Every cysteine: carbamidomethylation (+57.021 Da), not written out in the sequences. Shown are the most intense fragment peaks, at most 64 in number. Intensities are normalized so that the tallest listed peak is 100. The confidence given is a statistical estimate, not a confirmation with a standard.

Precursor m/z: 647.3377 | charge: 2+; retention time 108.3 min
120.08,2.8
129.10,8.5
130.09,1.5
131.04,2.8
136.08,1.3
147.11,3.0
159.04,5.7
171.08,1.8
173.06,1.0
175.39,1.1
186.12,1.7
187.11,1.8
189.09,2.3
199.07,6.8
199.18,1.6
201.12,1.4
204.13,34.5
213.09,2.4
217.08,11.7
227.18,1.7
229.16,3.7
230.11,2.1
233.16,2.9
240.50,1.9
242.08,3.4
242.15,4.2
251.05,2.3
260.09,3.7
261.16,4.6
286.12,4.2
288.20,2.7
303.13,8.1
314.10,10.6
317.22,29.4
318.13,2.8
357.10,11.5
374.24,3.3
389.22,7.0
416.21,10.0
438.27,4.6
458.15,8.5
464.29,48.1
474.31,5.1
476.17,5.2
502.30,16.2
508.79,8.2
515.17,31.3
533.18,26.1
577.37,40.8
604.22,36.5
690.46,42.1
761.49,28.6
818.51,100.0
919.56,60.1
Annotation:
818.51: y8
919.56: y9
464.29: y4
690.46: y6
577.37: y5
604.22: b6
204.13: y2
515.17: b5-H2O
317.22: y3
761.49: y7
533.18: b5
217.08: int. TD
357.10: b3-H2O
458.15: b4-H2O
129.10: y1-H2O
508.79: y10-H2O^2+
199.07: int. TD-H2O
159.04: b1
476.17: b4
261.16: int. LF
242.15: int. GAL
260.09: b2
242.08: b2-H2O
374.24: int. LLF
147.11: y1
233.16: int. LF-CO
120.08: imm F
318.13: int. TDT
131.04: a1
189.09: int. TD-CO
230.11: int. TGA
187.11: y2-NH3
186.12: y2-H2O
227.18: int. LL
199.18: int. LL-CO
130.09: y1-NH3
Rank 1: (+43.01)-DTDTGALLFIGK (confidence 90%)
PTMs: carbamylation on the N-terminus | Formula: C57H92N14O20 | Calculated mass: 1292.6612 Da | Error: -0.3 ppm | Bond coverage: 11 of 11 | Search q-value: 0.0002 | Precursor neutral mass: 1292.661 Da

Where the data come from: Sample from Homo sapiens. Sample details: clinical group: ovarian cancer metastasis; extract: ECM enrichment, urea solubilization, trypsin digest. Proteins were proteolysed with trypsin. The mass spectrometer was Q Exactive.